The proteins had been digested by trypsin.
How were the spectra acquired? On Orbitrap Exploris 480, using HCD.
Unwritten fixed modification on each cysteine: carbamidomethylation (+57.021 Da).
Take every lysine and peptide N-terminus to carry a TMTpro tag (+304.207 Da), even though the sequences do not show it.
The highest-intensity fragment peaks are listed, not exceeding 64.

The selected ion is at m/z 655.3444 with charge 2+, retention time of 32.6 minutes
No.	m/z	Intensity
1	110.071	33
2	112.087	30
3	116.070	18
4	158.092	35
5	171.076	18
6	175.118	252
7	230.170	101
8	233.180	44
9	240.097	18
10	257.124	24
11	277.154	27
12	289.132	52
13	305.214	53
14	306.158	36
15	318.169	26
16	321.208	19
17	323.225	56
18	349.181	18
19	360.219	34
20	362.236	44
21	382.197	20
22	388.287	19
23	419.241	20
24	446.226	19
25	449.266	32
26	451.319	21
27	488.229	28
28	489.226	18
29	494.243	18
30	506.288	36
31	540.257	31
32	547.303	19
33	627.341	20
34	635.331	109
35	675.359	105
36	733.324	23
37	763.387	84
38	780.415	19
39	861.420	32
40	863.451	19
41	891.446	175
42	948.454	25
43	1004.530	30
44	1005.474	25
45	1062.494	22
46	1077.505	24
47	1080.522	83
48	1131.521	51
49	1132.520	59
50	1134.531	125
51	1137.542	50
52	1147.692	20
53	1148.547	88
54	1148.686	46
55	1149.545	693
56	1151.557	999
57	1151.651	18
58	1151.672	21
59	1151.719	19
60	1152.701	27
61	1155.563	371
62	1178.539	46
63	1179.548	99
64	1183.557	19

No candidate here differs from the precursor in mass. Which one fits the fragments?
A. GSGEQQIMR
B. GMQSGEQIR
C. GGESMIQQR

GSGEQQIMR, candidate A.

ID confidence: firm, 99%
Annotation:
- 112.087: imm R-17
- 158.092: y(1)-17
- 175.118: y(1)
- 289.132: y(2)-17
- 305.214: whole tag
- 306.158: y(2)
- 362.236: b(1)
- 419.241: y(3)
- 449.266: b(2)
- 506.288: b(3)
- 547.303: y(4)
- 635.331: b(4)
- 675.359: y(5)
- 763.387: b(5)
- 861.420: y(7)
- 863.451: a(6)
- 891.446: b(6)
- 948.454: y(8)
- 1004.530: b(7)